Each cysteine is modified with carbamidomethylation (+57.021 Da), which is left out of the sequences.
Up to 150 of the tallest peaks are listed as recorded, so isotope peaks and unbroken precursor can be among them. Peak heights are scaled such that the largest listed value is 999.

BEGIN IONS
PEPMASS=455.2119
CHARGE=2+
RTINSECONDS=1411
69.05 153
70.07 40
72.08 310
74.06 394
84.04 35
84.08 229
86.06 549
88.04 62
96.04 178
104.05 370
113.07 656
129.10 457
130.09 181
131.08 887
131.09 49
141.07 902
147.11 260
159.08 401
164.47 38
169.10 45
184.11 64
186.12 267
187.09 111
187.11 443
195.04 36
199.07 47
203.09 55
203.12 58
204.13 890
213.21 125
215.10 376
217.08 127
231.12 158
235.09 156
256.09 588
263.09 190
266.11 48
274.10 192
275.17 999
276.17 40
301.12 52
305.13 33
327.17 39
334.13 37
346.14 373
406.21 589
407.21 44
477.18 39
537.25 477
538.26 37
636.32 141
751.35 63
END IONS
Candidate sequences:
  GTDVMMAGK, confident
Modified residues: none
Formula: C36H64N10O13S2
Explained intensity: 82%
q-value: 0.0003
Residues the ladder does not order: G1-T2
Explained peaks: 72.08 [V immonium], 74.06 [T immonium], 84.08 [K-NH3 immonium], 88.04 [D immonium], 104.05 [M immonium], 129.10 [y1-H2O], 130.09 [y1-NH3], 131.08 [a2], 141.07 [b2-H2O], 147.11 [y1], 159.08 [b2], 186.12 [y2-H2O], 187.11 [y2-NH3], 199.07 [TD-H2O internal], 203.09 [MA internal], 203.12 [VM-CO internal], 204.13 [y2], 215.10 [DV internal], 217.08 [TD internal], 231.12 [VM internal], 235.09 [MM-CO internal], 256.09 [b3-H2O], 263.09 [MM internal], 274.10 [b3], 275.17 [y3], 276.17 [y3 13C], 334.13 [MMA internal], 346.14 [DVM internal], 406.21 [y4], 477.18 [DVMM internal], 537.25 [y5], 538.26 [y5 13C], 636.32 [y6], 751.35 [y7]

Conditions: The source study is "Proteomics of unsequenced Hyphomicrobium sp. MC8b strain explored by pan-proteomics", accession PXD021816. Sample origin: Hyphomicrobium sp. MC8b. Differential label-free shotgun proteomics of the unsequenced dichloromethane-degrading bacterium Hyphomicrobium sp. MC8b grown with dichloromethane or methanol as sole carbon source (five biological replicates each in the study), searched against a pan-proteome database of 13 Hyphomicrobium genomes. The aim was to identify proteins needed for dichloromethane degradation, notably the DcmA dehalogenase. Experimental condition: strain: MC8b; material: cells; medium: mineral minimal medium; time: exponential phase; genome: PRJEB40967. Proteolysis was carried out with trypsin. Mass spectrometer used: Q Exactive HF.